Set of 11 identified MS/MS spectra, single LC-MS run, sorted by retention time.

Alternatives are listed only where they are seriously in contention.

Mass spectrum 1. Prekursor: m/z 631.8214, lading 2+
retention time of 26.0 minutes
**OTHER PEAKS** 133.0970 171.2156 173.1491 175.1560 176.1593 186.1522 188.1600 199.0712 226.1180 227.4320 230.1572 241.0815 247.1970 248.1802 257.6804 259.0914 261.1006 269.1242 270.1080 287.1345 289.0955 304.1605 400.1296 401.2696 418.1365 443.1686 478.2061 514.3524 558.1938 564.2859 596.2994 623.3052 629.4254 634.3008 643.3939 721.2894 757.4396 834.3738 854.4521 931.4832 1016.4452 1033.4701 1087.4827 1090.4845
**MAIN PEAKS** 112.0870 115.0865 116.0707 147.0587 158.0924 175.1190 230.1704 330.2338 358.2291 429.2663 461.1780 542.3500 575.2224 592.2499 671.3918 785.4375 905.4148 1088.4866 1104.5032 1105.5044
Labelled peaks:
112.0870	immonium R-NH3
158.0924	y1-NH3
175.1190	y1
230.1704	whole tag
261.1006	int NC[+71.0371]-CO
287.1345	y2-NH3
289.0955	int NC[+71.0371]
304.1605	y2
330.2338	a1
358.2291	b1
400.1296	int ENC[+71.0371]-H2O
401.2696	a2
418.1365	int ENC[+71.0371]
429.2663	b2
461.1780	y3-NH3
478.2061	y3
514.3524	a3
542.3500	b3
575.2224	y4-NH3
592.2499	y4
623.3052	prec-NH3 2+
643.3939	a4
671.3918	b4
721.2894	y5
757.4396	a5
785.4375	b5
834.3738	y6
905.4148	y7
Matches:
1) [+229.1629]-QAIENC[+71.0371]ER (high, 90%)
Organism: Homo sapiens; Precursor neutral mass: 1261.628 Da

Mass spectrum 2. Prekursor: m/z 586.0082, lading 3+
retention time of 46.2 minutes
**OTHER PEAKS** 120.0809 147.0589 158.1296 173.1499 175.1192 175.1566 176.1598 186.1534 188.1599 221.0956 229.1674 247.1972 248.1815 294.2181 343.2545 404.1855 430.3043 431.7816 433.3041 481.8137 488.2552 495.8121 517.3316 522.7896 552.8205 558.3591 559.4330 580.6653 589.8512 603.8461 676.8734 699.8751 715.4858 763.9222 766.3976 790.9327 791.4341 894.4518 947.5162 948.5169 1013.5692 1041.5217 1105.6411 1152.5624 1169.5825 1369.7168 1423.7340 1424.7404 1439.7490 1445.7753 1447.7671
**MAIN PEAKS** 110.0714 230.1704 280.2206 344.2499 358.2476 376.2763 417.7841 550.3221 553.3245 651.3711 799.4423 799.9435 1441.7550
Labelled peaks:
120.0809	immonium F
230.1704	whole tag
294.2181	b1 2+
358.2476	b2 2+
376.2763	y1
431.7816	b3 2+
495.8121	b4 2+
550.3221	y2
553.3245	b5 2+
559.4330	a1
603.8461	b6 2+
651.3711	y3
715.4858	b2
766.3976	y4
894.4518	y5
1041.5217	y6
1105.6411	b5
1152.5624	y7-NH3
1169.5825	y7
Matches:
1) [+229.1629]-K[+229.1629]QFQDTC[+71.0371]K[+229.1629] (high, 90%)
Precursor neutral mass: 1755.003 Da

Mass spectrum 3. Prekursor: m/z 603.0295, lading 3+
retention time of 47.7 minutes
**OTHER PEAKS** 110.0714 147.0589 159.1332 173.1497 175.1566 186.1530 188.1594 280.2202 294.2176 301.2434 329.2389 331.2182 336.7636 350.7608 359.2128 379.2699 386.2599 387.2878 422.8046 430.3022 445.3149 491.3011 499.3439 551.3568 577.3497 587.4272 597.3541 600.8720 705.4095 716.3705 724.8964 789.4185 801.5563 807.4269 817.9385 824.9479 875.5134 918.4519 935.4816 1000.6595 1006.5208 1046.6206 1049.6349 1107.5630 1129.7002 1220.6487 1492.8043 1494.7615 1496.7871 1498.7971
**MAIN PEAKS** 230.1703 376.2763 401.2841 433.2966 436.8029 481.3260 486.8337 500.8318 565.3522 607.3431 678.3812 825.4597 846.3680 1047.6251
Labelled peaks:
230.1703	whole tag
294.2176	b1 2+
350.7608	b2 2+
376.2763	y1
401.2841	b3 2+
433.2966	y2
436.8029	b4 2+
500.8318	b5 2+
565.3522	b6 2+
587.4272	b1
597.3541	prec-NH3 3+
600.8720	b7 2+
607.3431	y3
678.3812	y4
789.4185	y5-H2O
801.5563	b3
807.4269	y5
918.4519	y6-NH3
935.4816	y6
1000.6595	b5
1006.5208	y7
1107.5630	y8
1129.7002	b6
1220.6487	y9
Matches:
1) [+229.1629]-K[+229.1629]LTAQEAC[+71.0371]GK[+229.1629] (high, 90%)
Organism: Homo sapiens; Precursor neutral mass: 1806.067 Da

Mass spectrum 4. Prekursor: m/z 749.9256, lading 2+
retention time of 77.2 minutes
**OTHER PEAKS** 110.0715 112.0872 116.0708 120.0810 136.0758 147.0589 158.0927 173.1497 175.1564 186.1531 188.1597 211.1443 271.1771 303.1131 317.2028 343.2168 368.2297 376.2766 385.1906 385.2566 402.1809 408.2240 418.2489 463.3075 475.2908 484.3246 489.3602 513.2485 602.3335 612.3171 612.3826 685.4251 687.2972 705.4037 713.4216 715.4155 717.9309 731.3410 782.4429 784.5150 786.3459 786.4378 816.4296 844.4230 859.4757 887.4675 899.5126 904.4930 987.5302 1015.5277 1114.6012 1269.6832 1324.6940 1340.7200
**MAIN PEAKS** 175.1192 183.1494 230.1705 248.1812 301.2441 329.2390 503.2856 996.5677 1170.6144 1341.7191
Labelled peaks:
112.0872	immonium R-NH3
158.0927	y1-NH3
175.1192	y1
230.1705	whole tag
271.1771	y2-NH3
301.2441	a1
329.2390	b1
368.2297	y3-NH3
385.1906	int C[+71.0371]PI
385.2566	y3
402.1809	int C[+71.0371]QV
475.2908	a2
484.3246	y4
503.2856	b2
513.2485	int PIC[+71.0371]Q
612.3171	int PIC[+71.0371]QV
612.3826	y5
685.4251	a4
713.4216	b4
786.4378	y6
859.4757	a5
887.4675	b5
899.5126	y7
987.5302	a6
996.5677	y8
1015.5277	b6
1114.6012	b7
1170.6144	y9
Matches:
1) [+229.1629]-VC[+71.0371]PIC[+71.0371]QVPIR (high, 90%)
Organism: Homo sapiens; Precursor neutral mass: 1497.837 Da

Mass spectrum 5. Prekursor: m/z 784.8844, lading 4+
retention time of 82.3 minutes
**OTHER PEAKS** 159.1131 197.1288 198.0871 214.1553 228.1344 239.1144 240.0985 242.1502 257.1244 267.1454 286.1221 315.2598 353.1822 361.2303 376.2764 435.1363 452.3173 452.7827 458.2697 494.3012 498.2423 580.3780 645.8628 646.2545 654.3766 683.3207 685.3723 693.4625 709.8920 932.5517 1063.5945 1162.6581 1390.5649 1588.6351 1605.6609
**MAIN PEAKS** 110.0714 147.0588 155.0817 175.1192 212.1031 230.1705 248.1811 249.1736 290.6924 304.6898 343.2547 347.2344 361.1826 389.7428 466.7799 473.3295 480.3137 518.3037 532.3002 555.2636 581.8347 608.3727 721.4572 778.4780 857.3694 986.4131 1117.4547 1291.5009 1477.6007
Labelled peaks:
110.0714	immonium H
155.0817	int GP
175.1192	y1
212.1031	int GPG
214.1553	int QI-CO
228.1344	int VQ
230.1705	whole tag
242.1502	int QI
257.1244	int QQ
286.1221	int PGM
304.6898	b3 2+
315.2598	a1
343.2547	b1
361.1826	y3
361.2303	b4 2+
389.7428	b5 2+
435.1363	int C[+71.0371]ME
452.3173	a2
458.2697	b7-NH3 2+
466.7799	b7 2+
480.3137	b2
498.2423	y4
532.3002	b8 2+
555.2636	y5
580.3780	a3
581.8347	b9 2+
608.3727	b3
645.8628	b10 2+
646.2545	y10 2+
683.3207	y6
693.4625	a4
709.8920	b11 2+
721.4572	b4
778.4780	b5
857.3694	y7
932.5517	b7
986.4131	y8
1063.5945	b8
1117.4547	y9
1162.6581	b9
1291.5009	y10
1390.5649	y11
1477.6007	y12
1588.6351	y13-NH3
1605.6609	y13
Matches:
1) [+229.1629]-IHQIGPGMVQQIQSVC[+71.0371]MEC[+71.0371]QGHGER (high, 90%)
Organism: Homo sapiens; Precursor neutral mass: 3135.508 Da

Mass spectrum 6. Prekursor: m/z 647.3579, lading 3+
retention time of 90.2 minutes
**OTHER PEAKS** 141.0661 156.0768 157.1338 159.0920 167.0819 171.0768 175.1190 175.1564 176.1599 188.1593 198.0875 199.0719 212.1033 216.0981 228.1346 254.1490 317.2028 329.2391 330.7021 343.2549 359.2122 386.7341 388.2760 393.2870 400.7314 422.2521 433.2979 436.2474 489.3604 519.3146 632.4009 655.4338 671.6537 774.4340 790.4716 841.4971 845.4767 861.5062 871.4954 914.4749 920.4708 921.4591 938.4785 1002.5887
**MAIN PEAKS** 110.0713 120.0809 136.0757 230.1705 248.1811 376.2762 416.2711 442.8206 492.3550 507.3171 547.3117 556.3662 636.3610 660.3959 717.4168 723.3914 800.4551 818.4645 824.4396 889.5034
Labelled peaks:
198.0875	int NT-H2O
216.0981	int NT
228.1346	int LN
230.1705	whole tag
317.2028	b1
376.2762	y1
388.2760	a2
416.2711	b2
507.3171	y2
519.3146	a3
547.3117	b3
632.4009	a4
636.3610	y3
660.3959	b4
717.4168	b5
723.3914	y4
790.4716	a6
800.4551	b6-H2O
818.4645	b6
824.4396	y5
861.5062	a7
871.4954	b7-H2O
889.5034	b7
920.4708	y6-H2O
921.4591	y6-NH3
938.4785	y6
1002.5887	b8
Matches:
1) (tmt)-SVMIGTALNTSEMK(tmt) (very high, 99%)
Mods: a TMT 6/10/11-plex tag on the N-terminus and a TMT 6/10/11-plex tag on K14; Monoisotopic mass: 1939.0524 Da; Explained intensity: 63%; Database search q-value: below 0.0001; Organism: Homo sapiens; Precursor neutral mass: 1939.052 Da

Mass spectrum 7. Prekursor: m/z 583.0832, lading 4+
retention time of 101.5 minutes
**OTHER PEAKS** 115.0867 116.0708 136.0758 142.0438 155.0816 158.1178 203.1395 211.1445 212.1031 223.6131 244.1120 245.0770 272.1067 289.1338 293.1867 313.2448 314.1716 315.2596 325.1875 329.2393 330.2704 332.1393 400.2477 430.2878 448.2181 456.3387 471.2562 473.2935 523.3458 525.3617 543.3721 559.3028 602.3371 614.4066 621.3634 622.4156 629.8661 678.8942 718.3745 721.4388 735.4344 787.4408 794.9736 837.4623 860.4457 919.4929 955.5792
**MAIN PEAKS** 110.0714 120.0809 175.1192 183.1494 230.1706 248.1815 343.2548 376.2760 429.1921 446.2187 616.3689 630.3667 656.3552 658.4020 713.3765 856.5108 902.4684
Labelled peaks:
120.0809	immonium F
155.0816	int GP
175.1192	y1
183.1494	int PL-CO
211.1445	int PL
223.6131	y3 2+
230.1706	whole tag
244.1120	int PC[+71.0371]-CO
245.0770	int DE
272.1067	int PC[+71.0371]
315.2596	a1
332.1393	y2-NH3
343.2548	b1
429.1921	y3-NH3
446.2187	y3
456.3387	b2
473.2935	int DK[+229.1629]
525.3617	b3-H2O
543.3721	b3
559.3028	y4
602.3371	int EDK[+229.1629]
621.3634	b7-H2O 2+
630.3667	b7 2+
656.3552	y5
658.4020	b4
678.8942	b8 2+
713.3765	y6
735.4344	b9 2+
787.4408	b5
860.4457	y7
902.4684	b6
Matches:
1) [+229.1629]-ILSDEDK[+229.1629]PLFGPLPC[+71.0371]R (high, 90%)
Organism: Homo sapiens; Precursor neutral mass: 2328.304 Da

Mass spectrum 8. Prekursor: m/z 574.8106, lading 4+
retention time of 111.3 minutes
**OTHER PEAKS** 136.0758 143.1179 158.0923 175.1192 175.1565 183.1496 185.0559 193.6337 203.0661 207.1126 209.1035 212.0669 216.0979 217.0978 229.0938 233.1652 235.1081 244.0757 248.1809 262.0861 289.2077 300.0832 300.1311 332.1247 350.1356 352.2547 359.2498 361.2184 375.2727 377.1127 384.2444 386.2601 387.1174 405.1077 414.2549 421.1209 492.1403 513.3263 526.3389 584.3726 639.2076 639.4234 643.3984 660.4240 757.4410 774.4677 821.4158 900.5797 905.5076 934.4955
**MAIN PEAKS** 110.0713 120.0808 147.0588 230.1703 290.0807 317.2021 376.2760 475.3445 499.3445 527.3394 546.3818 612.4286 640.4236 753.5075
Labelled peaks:
120.0808	immonium F
185.0559	int SD-H2O
203.0661	int SD
207.1126	int FS-CO
217.0978	int FS-H2O
229.0938	int NN
230.1703	whole tag
235.1081	int FS
262.0861	int DC[+71.0371]-CO
289.2077	a1
290.0807	int DC[+71.0371]
300.1311	int NNA
317.2021	b1
332.1247	int FSD-H2O
350.1356	int FSD
359.2498	y1-NH3
376.2760	y1
377.1127	int SDC[+71.0371]
386.2601	a2
405.1077	int DC[+71.0371]D
414.2549	b2
421.1209	int C[+71.0371]DM
475.3445	y2
492.1403	int SDC[+71.0371]D
499.3445	a3
527.3394	b3
546.3818	y3
612.4286	a4
640.4236	b4
643.3984	y4-NH3
660.4240	y4
753.5075	b5
757.4410	y5-NH3
774.4677	y5
900.5797	b6
905.5076	y6
Matches:
1) [+229.1629]-SPLIIFSDC[+71.0371]DMNNAVK[+229.1629] (high, 90%)
Organism: Homo sapiens; Precursor neutral mass: 2295.213 Da

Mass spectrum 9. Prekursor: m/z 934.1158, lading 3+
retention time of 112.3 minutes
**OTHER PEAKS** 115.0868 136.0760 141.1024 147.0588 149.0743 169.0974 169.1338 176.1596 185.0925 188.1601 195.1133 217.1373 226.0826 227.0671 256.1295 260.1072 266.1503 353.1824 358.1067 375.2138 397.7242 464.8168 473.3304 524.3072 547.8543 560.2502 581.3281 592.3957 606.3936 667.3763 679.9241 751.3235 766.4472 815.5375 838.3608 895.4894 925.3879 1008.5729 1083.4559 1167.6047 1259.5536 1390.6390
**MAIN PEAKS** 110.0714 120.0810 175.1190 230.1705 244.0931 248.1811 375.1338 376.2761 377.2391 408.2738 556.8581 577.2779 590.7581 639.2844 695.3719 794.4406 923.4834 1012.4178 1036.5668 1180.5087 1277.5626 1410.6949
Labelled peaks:
120.0810	immonium F
141.1024	int PA-CO
169.0974	int PA
175.1190	y1
185.0925	int PS
195.1133	int PP
230.1705	whole tag
244.0931	int QD
256.1295	int PAS
260.1072	int MQ
266.1503	int PPA
353.1824	int PPAS
375.1338	int MQD
377.2391	b1
524.3072	b2
560.2502	y5-NH3
577.2779	y5
581.3281	b3
590.7581	y11 2+
639.2844	y12 2+
667.3763	a4
695.3719	b4
751.3235	y6
766.4472	a5
794.4406	b5
838.3608	y7
895.4894	a6
923.4834	b6
925.3879	y8
1008.5729	a7
1012.4178	y9
1036.5668	b7
1083.4559	y10
1167.6047	b8
1180.5087	y11
1259.5536	y12-H2O
1277.5626	y12
1390.6390	y13
1410.6949	b10
Matches:
1) [+229.1629]-FFGNVELMQDLPPASSSC[+71.0371]PSMSR (high, 90%)
Organism: Homo sapiens; Precursor neutral mass: 2799.326 Da

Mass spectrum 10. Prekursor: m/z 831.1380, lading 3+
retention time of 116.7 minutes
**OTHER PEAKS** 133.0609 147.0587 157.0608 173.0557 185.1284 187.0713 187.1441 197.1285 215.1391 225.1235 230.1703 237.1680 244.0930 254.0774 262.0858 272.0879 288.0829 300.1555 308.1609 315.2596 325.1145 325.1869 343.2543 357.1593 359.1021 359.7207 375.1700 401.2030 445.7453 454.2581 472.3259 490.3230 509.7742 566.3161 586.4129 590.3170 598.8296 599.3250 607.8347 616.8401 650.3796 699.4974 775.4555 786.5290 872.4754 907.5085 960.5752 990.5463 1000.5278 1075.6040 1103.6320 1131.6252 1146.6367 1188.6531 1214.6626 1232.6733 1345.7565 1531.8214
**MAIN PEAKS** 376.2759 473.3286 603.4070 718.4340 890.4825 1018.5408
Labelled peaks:
173.0557	int DG
185.1284	int LA
187.0713	int AD
187.1441	int LT-CO
197.1285	int LT-H2O
215.1391	int LT
230.1703	whole tag
237.1680	y2 2+
244.0930	int DQ
262.0858	int C[+71.0371]S
288.0829	int DGD
300.1555	int LAD
315.2596	a1
343.2543	b1
357.1593	int C[+71.0371]SL-H2O
375.1700	int C[+71.0371]SL
376.2759	y1
401.2030	int TLAD
473.3286	y2
490.3230	b2
586.4129	y3
603.4070	b3
699.4974	y4
718.4340	b4
775.4555	b5
786.5290	y5
872.4754	b6-H2O
890.4825	b6
960.5752	y6
990.5463	a7
1000.5278	b7-H2O
1018.5408	b7
1075.6040	y7
1103.6320	a8
1131.6252	b8
1146.6367	y8
1214.6626	b9-H2O
1232.6733	b9
1345.7565	b10
1531.8214	b12
Matches:
1) [+229.1629]-LFLDGDQLTLADC[+71.0371]SLLPK[+229.1629] (high, 90%)
Organism: Homo sapiens; Precursor neutral mass: 2490.392 Da

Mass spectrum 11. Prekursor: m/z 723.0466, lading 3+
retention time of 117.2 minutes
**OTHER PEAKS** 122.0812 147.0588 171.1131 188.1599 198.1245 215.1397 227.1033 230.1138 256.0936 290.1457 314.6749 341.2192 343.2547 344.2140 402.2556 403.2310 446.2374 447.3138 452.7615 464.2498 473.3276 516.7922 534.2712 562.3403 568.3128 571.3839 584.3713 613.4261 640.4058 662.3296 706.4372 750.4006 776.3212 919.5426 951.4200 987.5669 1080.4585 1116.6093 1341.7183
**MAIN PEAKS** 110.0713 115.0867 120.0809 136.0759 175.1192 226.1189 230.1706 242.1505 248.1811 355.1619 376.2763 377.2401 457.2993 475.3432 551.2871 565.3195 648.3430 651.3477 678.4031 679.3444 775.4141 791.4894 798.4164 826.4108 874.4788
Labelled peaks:
120.0809	immonium F
175.1192	y1
230.1706	whole tag
341.2192	int VLQ
355.1619	int PQE
377.2401	b1
403.2310	y3
534.2712	y4
551.2871	b2
651.3477	a3
662.3296	y5
679.3444	b3
775.4141	y6
798.4164	a4
826.4108	b4
874.4788	y7
987.5669	y8
1116.6093	y9
1341.7183	y11
Matches:
1) [+229.1629]-FC[+71.0371]QFPQEIVLQMVER (high, 90%)
Organism: Homo sapiens; Precursor neutral mass: 2166.118 Da

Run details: The sample material stems from Homo sapiens. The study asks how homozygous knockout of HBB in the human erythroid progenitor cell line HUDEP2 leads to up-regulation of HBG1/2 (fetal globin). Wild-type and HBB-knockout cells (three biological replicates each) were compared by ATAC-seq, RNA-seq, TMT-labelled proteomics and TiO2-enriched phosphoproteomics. FASP trypsin digestion, 6-plex TMT labelling, HPLC peptide fractionation, TiO2 phosphopeptide enrichment; nano-LC (EASY-nLC 1000) C18 gradient with formic acid/acetonitrile, Orbitrap Exploris 480, DDA top-15 HCD. The protein sample was treated with trypsin for digestion. Tandem mass spectra were obtained by HCD.